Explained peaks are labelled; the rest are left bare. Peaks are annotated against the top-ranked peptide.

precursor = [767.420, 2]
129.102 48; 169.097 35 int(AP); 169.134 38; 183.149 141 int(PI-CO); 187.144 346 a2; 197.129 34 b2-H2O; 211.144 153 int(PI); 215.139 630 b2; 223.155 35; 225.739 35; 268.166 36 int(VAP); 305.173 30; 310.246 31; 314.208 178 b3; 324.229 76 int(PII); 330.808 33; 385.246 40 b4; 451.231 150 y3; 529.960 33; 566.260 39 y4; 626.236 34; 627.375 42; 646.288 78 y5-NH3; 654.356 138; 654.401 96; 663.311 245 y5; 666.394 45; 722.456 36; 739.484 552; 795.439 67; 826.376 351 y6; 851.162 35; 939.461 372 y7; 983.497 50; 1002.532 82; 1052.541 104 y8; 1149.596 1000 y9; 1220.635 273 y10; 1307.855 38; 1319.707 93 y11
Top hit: TLVAPIIYPDREF [99%]
Chemical formula: C73H112N16O20
Matched intensity: 75%
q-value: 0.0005
Protein match: Serine incorporator 1 (CELE_Y57E12AL.1, Q95XV3)
Order taken from the database: T1-L2, R11-F13

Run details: Sample: Caenorhabditis elegans. The sample: strain: syp-4::ha(ie29); gfp::cosa-1(meIs8); genotype: HA-tagged SYP-4, GFP-tagged COSA-1; material: meiotic nuclei from germline; time: young adult (48 hours after L1); medium: peptone-enriched nematode growth medium with E. coli OP50; treatment: bait: anti-HA antibody (SYP-4::HA); extract: anti-HA immunoprecipitation, in-gel digestion. Proteins were subjected to digestion with chymotrypsin.